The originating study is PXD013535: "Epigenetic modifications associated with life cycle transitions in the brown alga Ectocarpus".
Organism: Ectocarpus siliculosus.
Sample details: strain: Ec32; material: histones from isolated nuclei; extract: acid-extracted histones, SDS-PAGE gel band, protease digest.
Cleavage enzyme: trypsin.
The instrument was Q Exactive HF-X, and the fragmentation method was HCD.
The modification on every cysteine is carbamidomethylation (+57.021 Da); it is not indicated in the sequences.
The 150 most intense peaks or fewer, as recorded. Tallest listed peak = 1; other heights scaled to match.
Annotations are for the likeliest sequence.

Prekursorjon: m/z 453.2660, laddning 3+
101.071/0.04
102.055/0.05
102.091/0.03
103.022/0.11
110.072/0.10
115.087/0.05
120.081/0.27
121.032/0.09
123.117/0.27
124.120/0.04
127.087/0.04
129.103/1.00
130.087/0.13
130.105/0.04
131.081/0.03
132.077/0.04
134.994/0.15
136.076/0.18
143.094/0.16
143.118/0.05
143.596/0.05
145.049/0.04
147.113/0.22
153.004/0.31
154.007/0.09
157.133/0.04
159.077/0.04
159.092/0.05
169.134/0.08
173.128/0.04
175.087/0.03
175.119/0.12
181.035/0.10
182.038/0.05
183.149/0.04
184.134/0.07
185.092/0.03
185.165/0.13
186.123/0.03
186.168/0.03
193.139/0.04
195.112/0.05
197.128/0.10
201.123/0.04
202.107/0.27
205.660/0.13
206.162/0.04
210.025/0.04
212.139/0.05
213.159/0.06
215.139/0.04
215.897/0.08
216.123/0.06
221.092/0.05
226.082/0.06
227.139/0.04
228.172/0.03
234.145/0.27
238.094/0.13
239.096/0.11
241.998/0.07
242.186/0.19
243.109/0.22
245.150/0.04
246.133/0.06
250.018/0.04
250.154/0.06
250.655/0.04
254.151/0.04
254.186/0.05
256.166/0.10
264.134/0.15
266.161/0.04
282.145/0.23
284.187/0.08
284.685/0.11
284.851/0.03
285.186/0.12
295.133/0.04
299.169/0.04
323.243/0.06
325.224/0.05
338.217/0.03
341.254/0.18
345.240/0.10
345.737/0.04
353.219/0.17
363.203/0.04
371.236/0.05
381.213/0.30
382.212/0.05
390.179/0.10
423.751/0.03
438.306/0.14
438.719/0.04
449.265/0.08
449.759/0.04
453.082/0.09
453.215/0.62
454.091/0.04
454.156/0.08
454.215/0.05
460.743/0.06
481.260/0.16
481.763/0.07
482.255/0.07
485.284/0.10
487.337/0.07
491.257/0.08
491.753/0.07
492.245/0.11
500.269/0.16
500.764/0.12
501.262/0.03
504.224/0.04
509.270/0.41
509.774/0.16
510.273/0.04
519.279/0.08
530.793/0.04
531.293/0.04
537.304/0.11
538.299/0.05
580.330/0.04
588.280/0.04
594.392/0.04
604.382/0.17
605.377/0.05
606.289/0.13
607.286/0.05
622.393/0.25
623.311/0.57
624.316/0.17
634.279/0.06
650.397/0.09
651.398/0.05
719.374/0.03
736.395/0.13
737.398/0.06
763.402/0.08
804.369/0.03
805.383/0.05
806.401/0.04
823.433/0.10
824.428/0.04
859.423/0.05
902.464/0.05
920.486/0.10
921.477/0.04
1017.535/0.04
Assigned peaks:
101.071,immonium Q
120.081,immonium F
129.103,y1-H2O
130.087,y1-NH3
130.105,y1-H2O M+1
147.113,y1
234.145,y2
242.186,b2
246.133,y4-H2O++
264.134,int(PPS-H2O)
282.145,int(PPS)
323.243,b3-H2O
325.224,int(KVP)
341.254,b3
363.203,y3-H2O
381.213,y3
390.179,int(NQF)
438.306,b4
460.743,y8++
491.257,y4-H2O
492.245,y4-NH3
500.269,y9-H2O++
500.764,y9-NH3++
501.262,y9-NH3++ M+1
509.270,y4
510.273,y4 M+1
604.382,b6-H2O
606.289,y5-NH3
622.393,b6
623.311,y5
624.316,y5 M+1
719.374,y6-NH3
736.395,y6
737.398,y6 M+1
806.401,y7-NH3
823.433,y7
902.464,y8-H2O
920.486,y8
1017.535,y9
Rank 1: LKVPPSINQFSK, 99%
Calculated mass: 1356.7765 Da; Backbone bonds with an ion: 10 of 11; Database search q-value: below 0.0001; Source protein: 60S ribosomal protein L7a (Esi_0043_0040, D8LN40); Position in protein: 66-77